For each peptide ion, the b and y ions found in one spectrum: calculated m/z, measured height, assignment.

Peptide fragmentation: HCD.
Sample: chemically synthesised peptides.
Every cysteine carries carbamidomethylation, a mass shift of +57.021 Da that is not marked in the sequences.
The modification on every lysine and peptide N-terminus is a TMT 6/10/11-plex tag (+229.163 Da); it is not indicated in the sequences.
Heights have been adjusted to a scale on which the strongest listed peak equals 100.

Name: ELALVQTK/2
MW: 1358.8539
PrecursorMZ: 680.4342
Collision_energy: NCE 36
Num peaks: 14
359.213 84 b1
376.276 35 y1
472.297 59 b2
477.323 48 y2
543.334 90 b3
605.382 77 y3
656.418 100 b4
704.450 61 y4
755.486 66 b5
817.534 42 y5
883.545 32 b6
888.572 48 y6
984.593 12 b7
1001.656 37 y7

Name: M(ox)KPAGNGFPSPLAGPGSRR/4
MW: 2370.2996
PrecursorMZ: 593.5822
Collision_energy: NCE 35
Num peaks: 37
166.114 2 y2(2+)
175.119 59 y1
238.140 2 y4(2+)
286.667 27 y5(2+)
315.178 32 y6(2+)
350.696 23 y7(2+)
367.735 12 b2(2+)
377.206 6 b1
407.238 2 y8(2+)
418.252 2 y3
451.780 5 b4(2+)
455.764 52 y9(2+)
475.274 4 y4
480.291 6 b5(2+)
537.312 10 b6(2+)
547.807 48 y11(2+)
565.823 77 b7(2+)
572.326 35 y5
621.341 6 y12(2+)
629.348 39 y6
639.357 100 b8(2+)
649.852 6 y13(2+)
665.708 22 y18(3+)
687.884 4 b9(2+)
700.385 53 y7
706.873 6 y14(2+)
731.400 63 b10(2+)
733.070 6 b18(3+)
735.384 18 y15(2+)
770.903 9 y16(2+)
813.469 16 y8
819.429 51 y17(2+)
910.522 20 y9
997.554 14 y10
998.058 8 y18(2+)
1094.607 10 y11
1277.708 4 b8

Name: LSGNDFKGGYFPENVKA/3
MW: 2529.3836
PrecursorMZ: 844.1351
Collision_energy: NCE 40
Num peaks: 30
343.254 59 b1
430.286 27 b2
443.763 3 y6(2+)
447.313 90 y2
487.308 9 b3
546.381 25 y3
601.351 20 b4
610.856 24 b7(2+)
639.366 13 b8(2+)
660.424 35 y4
667.877 37 b9(2+)
716.378 100 b5
749.409 42 b10(2+)
789.467 8 y5
822.943 34 b11(2+)
863.446 16 b6
886.520 82 y6
908.014 19 y12(2+)
935.991 11 b13(2+)
993.012 19 b14(2+)
1033.588 16 y7
1042.546 4 b15(2+)
1094.576 3 y16(2+)
1196.651 5 y8
1220.704 7 b7
1277.725 4 b8
1310.694 12 y10
1334.747 7 b9
1497.810 7 b10
1644.879 4 b11

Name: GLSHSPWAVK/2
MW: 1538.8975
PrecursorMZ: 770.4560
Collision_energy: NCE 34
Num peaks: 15
287.192 17 b1
376.276 82 y1
400.276 21 b2
475.344 27 y2
487.308 28 b3
546.381 22 y3
624.367 39 b4
711.399 64 b5
732.461 7 y4
829.513 100 y5
916.545 41 y6
1053.604 15 y7
1065.568 18 b8
1140.636 14 y8
1164.636 15 b9